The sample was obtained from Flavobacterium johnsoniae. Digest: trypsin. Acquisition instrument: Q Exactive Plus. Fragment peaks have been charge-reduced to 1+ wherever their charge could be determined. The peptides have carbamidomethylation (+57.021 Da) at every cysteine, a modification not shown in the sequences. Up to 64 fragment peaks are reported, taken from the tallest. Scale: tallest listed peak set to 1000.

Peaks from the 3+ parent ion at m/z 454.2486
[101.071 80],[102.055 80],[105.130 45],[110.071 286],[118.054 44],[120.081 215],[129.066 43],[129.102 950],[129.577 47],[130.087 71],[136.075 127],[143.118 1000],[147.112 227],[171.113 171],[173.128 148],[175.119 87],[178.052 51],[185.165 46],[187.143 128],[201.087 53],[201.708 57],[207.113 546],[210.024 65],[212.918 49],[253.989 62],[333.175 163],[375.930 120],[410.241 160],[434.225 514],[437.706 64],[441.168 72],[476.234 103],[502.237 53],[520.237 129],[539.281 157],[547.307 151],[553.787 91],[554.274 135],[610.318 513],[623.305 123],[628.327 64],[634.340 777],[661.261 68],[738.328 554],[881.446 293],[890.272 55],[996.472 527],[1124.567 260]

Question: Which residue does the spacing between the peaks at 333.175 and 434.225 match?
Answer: The difference is 101.050, which corresponds to threonine (T), residue mass 101.048.

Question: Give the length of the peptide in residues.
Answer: 13 residues.

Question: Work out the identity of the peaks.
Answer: y1-H2O = 129.102, y6 = 634.340, y4 = 434.225, b6-H2O = 610.318, y1 = 147.112, y3 = 333.175, b4-H2O = 410.241, b5-H2O = 539.281, y5 = 547.307, a1 = 102.055, y1-NH3 = 130.087, b6 = 628.327, b2 = 201.087, y2-H2O(2+) = 129.577

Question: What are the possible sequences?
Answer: EAKVEAVSLTGEK
Probability correct: 0.99
Runners-up: none found